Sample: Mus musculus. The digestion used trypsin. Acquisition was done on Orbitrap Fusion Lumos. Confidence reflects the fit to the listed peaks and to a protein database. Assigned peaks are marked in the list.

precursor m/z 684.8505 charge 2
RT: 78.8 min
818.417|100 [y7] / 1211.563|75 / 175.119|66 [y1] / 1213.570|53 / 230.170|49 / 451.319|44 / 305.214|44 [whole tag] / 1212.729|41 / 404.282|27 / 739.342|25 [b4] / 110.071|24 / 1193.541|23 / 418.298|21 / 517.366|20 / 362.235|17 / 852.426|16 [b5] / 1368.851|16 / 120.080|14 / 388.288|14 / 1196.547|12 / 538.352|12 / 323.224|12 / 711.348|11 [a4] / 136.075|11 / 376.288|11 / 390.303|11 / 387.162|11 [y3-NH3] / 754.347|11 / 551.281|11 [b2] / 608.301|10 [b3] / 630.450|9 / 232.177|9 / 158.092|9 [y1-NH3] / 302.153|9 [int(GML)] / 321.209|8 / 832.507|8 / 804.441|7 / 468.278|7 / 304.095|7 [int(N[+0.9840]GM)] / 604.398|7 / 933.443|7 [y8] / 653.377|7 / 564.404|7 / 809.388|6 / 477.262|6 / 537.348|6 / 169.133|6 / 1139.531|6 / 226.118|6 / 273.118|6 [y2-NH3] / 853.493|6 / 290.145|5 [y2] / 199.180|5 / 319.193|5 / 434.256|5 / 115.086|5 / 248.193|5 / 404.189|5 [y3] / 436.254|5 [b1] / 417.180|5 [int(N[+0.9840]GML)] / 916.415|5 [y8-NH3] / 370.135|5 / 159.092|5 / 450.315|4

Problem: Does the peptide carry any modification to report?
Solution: Yes, report a TMTpro tag on the N-terminus and deamidation on N2.

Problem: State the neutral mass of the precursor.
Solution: 1367.686 Da, where the mass equals 2 times (m/z − 1.00728).

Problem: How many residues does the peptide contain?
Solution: Peptide length = 9 residues.

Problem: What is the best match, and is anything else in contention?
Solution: [+304.2071]-MN[+0.9840]GMLLNDR, 0.99

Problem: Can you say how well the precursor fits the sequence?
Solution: theoretical_mz=684.8504; error=+0.2 ppm.

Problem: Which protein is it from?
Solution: Polyadenylate-binding protein 1 (Pabpc1, P29341), residues 158 to 166; number of other genes with the same peptide: 4.